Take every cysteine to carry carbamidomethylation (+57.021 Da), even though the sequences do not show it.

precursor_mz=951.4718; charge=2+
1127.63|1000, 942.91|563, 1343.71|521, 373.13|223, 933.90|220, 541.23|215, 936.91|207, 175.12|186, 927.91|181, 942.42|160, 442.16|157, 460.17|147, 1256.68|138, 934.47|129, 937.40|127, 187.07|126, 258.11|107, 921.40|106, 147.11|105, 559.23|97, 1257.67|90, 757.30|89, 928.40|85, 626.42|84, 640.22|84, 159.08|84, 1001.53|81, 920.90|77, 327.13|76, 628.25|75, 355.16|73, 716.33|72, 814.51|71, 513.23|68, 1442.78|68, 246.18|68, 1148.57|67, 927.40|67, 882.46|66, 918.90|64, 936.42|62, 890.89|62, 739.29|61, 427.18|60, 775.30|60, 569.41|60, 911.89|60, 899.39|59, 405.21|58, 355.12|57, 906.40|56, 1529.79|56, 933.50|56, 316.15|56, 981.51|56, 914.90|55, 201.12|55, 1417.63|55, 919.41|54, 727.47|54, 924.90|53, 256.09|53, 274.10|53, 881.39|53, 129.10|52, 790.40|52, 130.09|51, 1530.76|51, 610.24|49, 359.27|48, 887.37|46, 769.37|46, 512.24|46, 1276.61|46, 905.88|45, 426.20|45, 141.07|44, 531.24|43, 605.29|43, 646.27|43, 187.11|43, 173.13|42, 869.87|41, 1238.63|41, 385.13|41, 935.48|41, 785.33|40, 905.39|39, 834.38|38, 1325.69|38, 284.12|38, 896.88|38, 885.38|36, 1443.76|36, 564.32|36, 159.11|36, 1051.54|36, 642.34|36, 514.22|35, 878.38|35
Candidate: N[+0.9840]AADSVSEPSESTGPIIVK, probability 0.99
Mods: deamidation on N1; Monoisotopic mass: 1900.9266 Da; Explained intensity: 46%; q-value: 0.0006; Protein match: Titin (TTN, Q8WZ42); Precursor neutral mass: 1900.929 Da
Explained peaks: 1127.63 y11, 1343.71 y13, 373.13 b4, 541.23 b6-H2O, 442.16 b5-H2O, 460.17 b5, 1256.68 y12, 187.07 b2, 258.11 b3, 147.11 y1, 559.23 b6, 757.30 b8-H2O, 626.42 y6, 159.08 a2, 628.25 b7-H2O, 814.51 y8, 1442.78 y14, 246.18 y2, 775.30 b8, 569.41 y5, 355.12 b4-H2O, 1529.79 y15, 316.15 internal VSE, 727.47 y7, 256.09 internal ADS-H2O, 274.10 internal ADS, 129.10 y1-H2O, 130.09 y1-NH3, 359.27 y3, 531.24 a6, 646.27 b7, 187.11 internal SV, 1325.69 y13-H2O, 564.32 y11++, 159.11 internal SV-CO

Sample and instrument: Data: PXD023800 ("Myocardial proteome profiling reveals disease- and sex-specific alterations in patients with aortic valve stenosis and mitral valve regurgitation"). The analysed material came from Homo sapiens. Sample details: run type: pooled QC; method: Q Exactive HF-X, label-free data-dependent acquisition, unfractionated. Proteins were digested with trypsin. Note that fragmentation was by HCD.